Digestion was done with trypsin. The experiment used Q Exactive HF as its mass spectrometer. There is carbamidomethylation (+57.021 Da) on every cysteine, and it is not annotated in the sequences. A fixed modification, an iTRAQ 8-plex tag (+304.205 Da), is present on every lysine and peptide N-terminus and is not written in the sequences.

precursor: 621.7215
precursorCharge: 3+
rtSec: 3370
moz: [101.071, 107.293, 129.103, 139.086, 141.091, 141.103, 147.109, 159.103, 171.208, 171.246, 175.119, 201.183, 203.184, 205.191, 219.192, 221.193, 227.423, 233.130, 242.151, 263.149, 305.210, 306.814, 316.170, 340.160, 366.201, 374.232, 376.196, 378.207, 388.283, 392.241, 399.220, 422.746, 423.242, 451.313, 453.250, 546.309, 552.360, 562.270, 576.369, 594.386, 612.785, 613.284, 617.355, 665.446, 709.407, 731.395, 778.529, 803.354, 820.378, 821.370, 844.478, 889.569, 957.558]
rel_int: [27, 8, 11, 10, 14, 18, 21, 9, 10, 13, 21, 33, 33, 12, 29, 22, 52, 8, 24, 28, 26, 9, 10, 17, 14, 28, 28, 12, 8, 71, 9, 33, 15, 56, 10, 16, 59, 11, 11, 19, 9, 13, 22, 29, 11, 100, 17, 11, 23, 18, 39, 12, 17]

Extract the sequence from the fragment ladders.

Precursor neutral mass is 1862.143 Da (m/z 621.7215, charge state 3+).

y series read C-terminus first; origin at water plus a proton (19.018):
y1 451.313: +432.295 = K(+304.21)
y2 552.360: +101.047 = T
y3 665.446: +113.086 = L/I
y4 778.529: +113.083 = L/I
MH+ minus the last y ion: 1084.62 = a gap of unknown composition

Reading from the N-terminal end, the b series starts at a proton (1.007):
b1 392.241: +391.234 = S with the terminal +304.21
b3 546.309: +154.068 = possibly G + P
b4 617.355: +71.046 = A
b5 731.395: +114.040 = N
b6 844.478: +113.083 = L/I
b7 957.558: +113.080 = L/I

b 957.558 plus y 778.529 differs from the neutral mass plus two protons by 128.07 = Q

Result: S[154.068 Da]ANLLQLLTK, incomplete where a mass is shown. Read L as L or I.

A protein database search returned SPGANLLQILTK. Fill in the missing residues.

PG weighs 154.074, for the gap of 154.068.
Whole peptide: calculated 1862.145 Da, measured 1862.143.

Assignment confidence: very strong, 99%
Fragment annotation: immonium Q 101.071 | whole tag 305.210 | PGAN internal 340.160 | b1 392.241 | y1 451.313 | b3 546.309 | y2 552.360 | b4 617.355 | y3 665.446 | b5 731.395 | y4 778.529 | b6 844.478 | y5-NH3 889.569 | b7 957.558